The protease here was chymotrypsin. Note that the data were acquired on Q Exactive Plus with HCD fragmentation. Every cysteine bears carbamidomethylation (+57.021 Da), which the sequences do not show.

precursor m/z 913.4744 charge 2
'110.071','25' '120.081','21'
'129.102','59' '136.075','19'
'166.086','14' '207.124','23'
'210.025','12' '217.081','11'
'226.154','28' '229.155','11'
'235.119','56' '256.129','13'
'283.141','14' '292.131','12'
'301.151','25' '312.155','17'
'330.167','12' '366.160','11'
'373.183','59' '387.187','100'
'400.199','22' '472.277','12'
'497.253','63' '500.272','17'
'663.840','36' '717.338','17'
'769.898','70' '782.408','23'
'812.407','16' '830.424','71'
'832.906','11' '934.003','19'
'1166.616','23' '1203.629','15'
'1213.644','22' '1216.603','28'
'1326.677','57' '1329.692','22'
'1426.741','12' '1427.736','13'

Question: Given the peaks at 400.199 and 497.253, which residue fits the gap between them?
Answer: A gap of 97.054 fits proline (P), residue mass 97.053.

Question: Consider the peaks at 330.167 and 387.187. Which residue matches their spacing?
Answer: Spacing 57.020 -> glycine (G), residue mass 57.021.

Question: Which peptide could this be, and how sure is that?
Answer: DTLGIPKSTTSDIPHML - 0.99

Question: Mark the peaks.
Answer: 110.071 imm(H), 207.124 int PH-CO, 217.081 b2, 226.154 int PK, 235.119 int PH, 312.155 b3-H2O, 330.167 b3, 366.160 int PHM, 387.187 b4, 400.199 y3, 472.277 a5, 497.253 y4, 500.272 b5, 663.840 y12^2, 782.408 b15^2, 812.407 y7, 1216.603 b12, 1326.677 y12, 1329.692 b13, 1426.741 b14, 1427.736 b14 isotope

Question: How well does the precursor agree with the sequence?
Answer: That is an error of +2.8 ppm, since the calculated m/z is 913.4719.

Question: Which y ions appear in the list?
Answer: y3, y4, y7 and y12.

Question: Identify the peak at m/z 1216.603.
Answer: m/z: 1216.603 | Ion: b12 | Description: the first 12 residues (DTLGIPKSTTSD), charge 1+

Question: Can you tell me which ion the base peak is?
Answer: That's b4 at m/z 387.187, in other words the first 4 residues (DTLG), charge 1+.